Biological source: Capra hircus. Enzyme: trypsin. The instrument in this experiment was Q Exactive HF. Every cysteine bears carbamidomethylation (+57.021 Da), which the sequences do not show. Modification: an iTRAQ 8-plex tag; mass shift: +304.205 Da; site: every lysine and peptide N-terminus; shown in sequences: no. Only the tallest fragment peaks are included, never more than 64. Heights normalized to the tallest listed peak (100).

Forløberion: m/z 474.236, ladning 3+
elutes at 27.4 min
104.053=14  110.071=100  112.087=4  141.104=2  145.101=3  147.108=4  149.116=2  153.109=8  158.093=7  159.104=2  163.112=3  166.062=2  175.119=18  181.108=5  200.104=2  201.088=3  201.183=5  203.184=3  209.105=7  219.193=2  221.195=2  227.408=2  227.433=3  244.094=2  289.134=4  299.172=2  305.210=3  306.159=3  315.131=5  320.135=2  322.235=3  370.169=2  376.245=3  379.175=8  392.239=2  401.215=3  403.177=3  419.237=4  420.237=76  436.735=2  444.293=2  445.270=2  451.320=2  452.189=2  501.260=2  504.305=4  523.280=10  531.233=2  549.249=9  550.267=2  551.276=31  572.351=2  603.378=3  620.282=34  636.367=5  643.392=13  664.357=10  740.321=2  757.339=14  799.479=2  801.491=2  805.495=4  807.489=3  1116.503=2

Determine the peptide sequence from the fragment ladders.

The precursor sits at m/z 474.236 with charge 3+, so the neutral mass is 1419.686 Da.

y ions read from the C-terminal end; the starting point is water plus a proton (19.018):
y1 175.119: +156.101 = R
y2 306.159: +131.040 = M
y4 549.249: +243.090 = a mass that would fit D + Q, or E + N, or G + W
y5 620.282: +71.033 = A
y6 757.339: +137.057 = H
From: last y ion; to: whole peptide (MH+); difference: 663.35 = a gap, not read here

b ladder (N-terminus first), start = proton (1.007):
b1 420.237: +419.230 = D with the terminal +304.21
b2 551.276: +131.039 = M
b3 664.357: +113.081 = L/I

From these steps alone: DMLHA[243.090 Da]MR. Read L as L or I.

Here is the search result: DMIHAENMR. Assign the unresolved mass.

The gap of 243.090 is EN, calculated 243.086.
Whole peptide: calculated 1419.691 Da, measured 1419.686.

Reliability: 99%
Marked peaks: 175.119 y1; 306.159 y2; 549.249 y4; 620.282 y5; 757.339 y6; 379.175 y6++; 420.237 b1; 551.276 b2; 664.357 b3; 401.215 b4++; 436.735 b5++; 501.260 b6++; 158.093 y1-NH3; 289.134 y2-NH3; 403.177 y3-NH3; 531.233 y4-H2O; 740.321 y6-NH3; 370.169 y6-H2O++; 392.239 a1; 523.280 a2; 636.367 a3; 181.108 internal HA-CO; 201.088 internal AE; 209.105 internal HA; 244.094 internal EN; 315.131 internal AEN; 452.189 internal HAEN; 104.053 Imm-M; 110.071 Imm-H; 112.087 Imm-R-NH3